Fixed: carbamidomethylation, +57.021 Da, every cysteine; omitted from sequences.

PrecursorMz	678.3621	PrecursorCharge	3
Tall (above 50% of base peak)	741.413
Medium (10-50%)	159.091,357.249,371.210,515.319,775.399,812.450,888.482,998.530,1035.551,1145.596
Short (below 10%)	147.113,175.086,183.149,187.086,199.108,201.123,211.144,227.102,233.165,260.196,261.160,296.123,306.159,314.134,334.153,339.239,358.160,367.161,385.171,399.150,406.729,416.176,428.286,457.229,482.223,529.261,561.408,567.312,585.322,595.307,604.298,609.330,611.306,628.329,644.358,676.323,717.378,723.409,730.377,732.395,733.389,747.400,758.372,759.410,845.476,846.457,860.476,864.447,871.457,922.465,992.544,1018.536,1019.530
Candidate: (+43.01)-KEDLVFIFWAPESAPLK (99%)
Modifications: carbamylation on the N-terminus | Monoisotopic mass: 2032.0670 Da | Mass error: -1.2 ppm | Bonds covered: 14 of 16 | Residues whose order the peaks leave open: K1-D3
Fragment ions:
| m/z | ion |
|---|---|
| 147.11 | y1 |
| 159.09 | Imm-W |
| 183.15 | PL-CO internal |
| 199.11 | PE-CO internal |
| 211.14 | PL internal |
| 227.10 | PE internal |
| 233.17 | FI-CO internal |
| 260.20 | y2 |
| 261.16 | FI internal |
| 296.12 | PES-H2O internal |
| 306.16 | FW-CO internal |
| 314.13 | PES internal |
| 334.15 | FW internal |
| 339.24 | y3-H2O |
| 357.25 | y3 |
| 358.16 | EDL internal |
| 371.21 | y7++ |
| 385.17 | APES internal |
| 399.15 | b3-NH3 |
| 406.73 | y8++ |
| 416.18 | b3 |
| 428.29 | y4 |
| 457.23 | EDLV internal |
| 482.22 | PESAP internal |
| 515.32 | y5 |
| 529.26 | b4 |
| 595.31 | PESAPL internal |
| 611.31 | b5-NH3 |
| 628.33 | b5 |
| 644.36 | y6 |
| 723.41 | y7-H2O |
| 741.41 | y7 |
| 747.40 | a6 |
| 758.37 | b6-NH3 |
| 775.40 | b6 |
| 812.45 | y8 |
| 871.46 | b7-NH3 |
| 888.48 | b7 |
| 998.53 | y9 |
| 1035.55 | b8 |
| 1145.60 | y10 |

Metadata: Source organism: Homo sapiens. Recorded for this sample: strain: NB4; material: cells; medium: RPMI-1640; method: label-free nanoLC-MS/MS, Q Exactive, Top10 HCD. Cleavage enzyme: trypsin. Dissociation method: HCD.